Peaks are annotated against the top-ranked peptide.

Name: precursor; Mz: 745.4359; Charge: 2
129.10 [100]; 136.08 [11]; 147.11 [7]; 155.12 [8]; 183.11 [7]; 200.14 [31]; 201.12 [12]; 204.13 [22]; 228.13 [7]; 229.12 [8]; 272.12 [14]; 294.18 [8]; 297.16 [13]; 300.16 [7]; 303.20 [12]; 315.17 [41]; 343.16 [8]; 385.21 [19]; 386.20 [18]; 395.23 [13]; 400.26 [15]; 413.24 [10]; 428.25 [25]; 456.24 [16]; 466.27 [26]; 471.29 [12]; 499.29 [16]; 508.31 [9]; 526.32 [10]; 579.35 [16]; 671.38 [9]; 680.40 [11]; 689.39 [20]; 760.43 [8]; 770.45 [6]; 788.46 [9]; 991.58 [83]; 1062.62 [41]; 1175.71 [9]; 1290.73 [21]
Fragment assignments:
ion	m/z
y1-H2O	129.10
Imm-Y	136.08
y1	147.11
b2-NH3	183.11
b2	200.14
DI-CO internal	201.12
y2	204.13
DI internal	229.12
b3-H2O	297.16
DIA internal	300.16
y3	303.20
b3	315.17
a4	400.26
PTLT internal	413.24
b4	428.25
y4	466.27
a5	471.29
b5	499.29
PTLTL internal	526.32
y5	579.35
y6	680.40
PTLTLY internal	689.39
y9	991.58
y10	1062.62
y11	1175.71
y12	1290.73
Candidates:
1) AKDIAPTLTLYVGK | 99%
Theoretical neutral mass: 1488.8552 Da | Precursor error: +1.4 ppm | Matched intensity: 80% | Neutral mass: 1488.857 Da

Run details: The sample is from Ursus arctos arctos. Proteolytic enzyme: trypsin. Spectra were acquired by HCD fragmentation; the instrument was Q Exactive HF.